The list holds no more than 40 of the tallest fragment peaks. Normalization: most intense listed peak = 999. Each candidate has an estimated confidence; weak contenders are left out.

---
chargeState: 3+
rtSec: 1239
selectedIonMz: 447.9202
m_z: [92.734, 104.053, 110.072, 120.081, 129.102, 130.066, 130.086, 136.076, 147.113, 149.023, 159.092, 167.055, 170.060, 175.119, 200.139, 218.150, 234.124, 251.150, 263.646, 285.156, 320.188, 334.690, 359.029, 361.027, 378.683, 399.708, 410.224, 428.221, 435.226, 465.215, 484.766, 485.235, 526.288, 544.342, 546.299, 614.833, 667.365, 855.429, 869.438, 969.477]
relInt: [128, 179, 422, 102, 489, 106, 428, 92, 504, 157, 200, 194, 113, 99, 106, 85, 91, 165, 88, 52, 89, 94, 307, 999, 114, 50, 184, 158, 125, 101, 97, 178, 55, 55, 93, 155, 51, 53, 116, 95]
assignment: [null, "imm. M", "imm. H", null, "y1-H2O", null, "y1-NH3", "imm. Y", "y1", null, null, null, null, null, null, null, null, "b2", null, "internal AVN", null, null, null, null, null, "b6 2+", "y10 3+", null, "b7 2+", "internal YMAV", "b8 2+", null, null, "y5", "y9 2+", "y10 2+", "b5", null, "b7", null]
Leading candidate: LHRPYMAVNIK (confident, 99%)
Calculated monoisotopic mass: 1340.7387 Da
Error: +0.0 ppm
Bond coverage: 7 of 10
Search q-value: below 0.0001

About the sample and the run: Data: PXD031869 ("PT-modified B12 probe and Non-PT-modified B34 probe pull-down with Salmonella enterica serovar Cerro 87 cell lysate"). The sample was taken from Salmonella enterica subsp. enterica serovar Cerro. Experimental condition: strain: Cerro 87; material: cell lysate pull-down; medium: LB; treatment: PT-modified DNA probe B12 pull-down. Cleavage enzyme: trypsin. The instrument used was Q Exactive.